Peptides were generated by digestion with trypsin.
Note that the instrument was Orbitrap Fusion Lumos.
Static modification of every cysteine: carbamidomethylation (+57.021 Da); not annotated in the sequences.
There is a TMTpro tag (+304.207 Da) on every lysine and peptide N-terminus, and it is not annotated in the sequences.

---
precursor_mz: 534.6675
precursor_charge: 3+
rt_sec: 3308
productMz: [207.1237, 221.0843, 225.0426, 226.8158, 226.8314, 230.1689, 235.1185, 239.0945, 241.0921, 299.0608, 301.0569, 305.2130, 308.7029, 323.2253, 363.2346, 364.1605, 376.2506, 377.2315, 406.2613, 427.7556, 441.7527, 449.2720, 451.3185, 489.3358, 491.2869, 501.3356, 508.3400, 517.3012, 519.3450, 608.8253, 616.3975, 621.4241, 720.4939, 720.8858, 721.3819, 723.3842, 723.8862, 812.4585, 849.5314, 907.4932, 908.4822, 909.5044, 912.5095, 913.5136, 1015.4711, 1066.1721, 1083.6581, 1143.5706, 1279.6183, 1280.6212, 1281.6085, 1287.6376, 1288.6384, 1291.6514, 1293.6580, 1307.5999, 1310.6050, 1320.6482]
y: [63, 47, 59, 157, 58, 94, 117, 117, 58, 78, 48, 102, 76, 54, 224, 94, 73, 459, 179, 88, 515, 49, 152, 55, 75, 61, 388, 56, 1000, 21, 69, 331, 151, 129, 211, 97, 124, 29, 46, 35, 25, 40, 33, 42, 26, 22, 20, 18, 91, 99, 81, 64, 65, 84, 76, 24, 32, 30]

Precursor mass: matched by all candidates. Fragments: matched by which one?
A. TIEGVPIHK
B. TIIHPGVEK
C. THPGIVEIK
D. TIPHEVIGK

TIPHEVIGK, candidate D. Matches (b and y ions) = 4 for A, 4 for B, 2 for C and 11 for D.

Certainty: secure, 99%
Fragment assignments:
519.3450	b2
441.7527	b5++
377.2315	b4++
508.3400	y2
621.4241	y3
406.2613	b1
451.3185	y1
720.4939	y4
235.1185	int PH
305.2130	whole tag
364.1605	int PHE
491.2869	b6++
616.3975	b3
207.1237	int PH-CO
501.3356	b2-H2O
849.5314	y5